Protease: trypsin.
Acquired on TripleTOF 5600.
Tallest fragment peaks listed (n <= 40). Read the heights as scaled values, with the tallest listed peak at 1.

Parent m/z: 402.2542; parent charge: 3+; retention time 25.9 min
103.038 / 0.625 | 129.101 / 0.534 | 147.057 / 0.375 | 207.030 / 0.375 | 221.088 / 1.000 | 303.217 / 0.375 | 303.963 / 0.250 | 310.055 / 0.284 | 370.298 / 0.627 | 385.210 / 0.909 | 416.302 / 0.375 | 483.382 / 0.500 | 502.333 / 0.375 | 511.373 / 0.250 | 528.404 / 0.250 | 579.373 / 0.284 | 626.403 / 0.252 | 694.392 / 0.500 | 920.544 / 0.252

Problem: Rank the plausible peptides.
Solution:
1) RKLLDYLKR | 0.99

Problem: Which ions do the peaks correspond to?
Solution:
mz,ion
370.298,a3
483.382,a4
694.392,y5
303.217,y2
416.302,y3
579.373,y4
626.403,b5
920.544,y7
511.373,b4

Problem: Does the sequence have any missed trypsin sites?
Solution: Yes; the enzyme missed 3, after R1, K2 and K8.